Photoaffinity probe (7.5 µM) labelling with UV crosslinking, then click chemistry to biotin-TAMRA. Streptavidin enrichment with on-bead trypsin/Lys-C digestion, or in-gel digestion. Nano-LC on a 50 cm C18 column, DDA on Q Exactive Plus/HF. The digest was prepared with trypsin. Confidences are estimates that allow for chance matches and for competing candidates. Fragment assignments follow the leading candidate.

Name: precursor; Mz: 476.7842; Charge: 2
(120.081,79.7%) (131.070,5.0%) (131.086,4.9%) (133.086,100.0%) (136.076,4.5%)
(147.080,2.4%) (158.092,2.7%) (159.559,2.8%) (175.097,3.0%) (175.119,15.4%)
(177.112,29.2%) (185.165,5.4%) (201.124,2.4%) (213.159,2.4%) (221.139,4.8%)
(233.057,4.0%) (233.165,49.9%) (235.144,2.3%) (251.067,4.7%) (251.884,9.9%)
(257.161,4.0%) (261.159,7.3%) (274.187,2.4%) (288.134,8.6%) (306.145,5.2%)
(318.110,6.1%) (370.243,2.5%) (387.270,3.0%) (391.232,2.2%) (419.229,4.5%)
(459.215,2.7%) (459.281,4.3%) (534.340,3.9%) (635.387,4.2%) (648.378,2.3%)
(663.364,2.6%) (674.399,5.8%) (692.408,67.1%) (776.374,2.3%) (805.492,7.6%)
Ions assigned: 175.119 is y1; 274.187 is y2; 387.270 is y3; 534.340 is y4; 635.387 is y5; 692.408 is y6; 805.492 is y7; 261.159 is b2; 419.229 is b4; 158.092 is y1-NH3; 257.161 is y2-NH3; 370.243 is y3-NH3; 674.399 is y6-H2O; 233.165 is a2; 391.232 is a4; 185.165 is int LV-CO; 213.159 is int LV; 288.134 is int GTF-H2O; 306.145 is int GTF; 120.081 is imm(F)
Proposed peptides:
1. FIGTFLVR	near certain, 99%
Mods: none
Calculated monoisotopic mass: 951.5542 Da
Intensity explained: 59%
Cleavages seen: 7 of 7
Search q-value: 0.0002
Protein: Myosin (PTSG_03041, F2U432)
Protein positions: 813-820
Species: Salpingoeca rosetta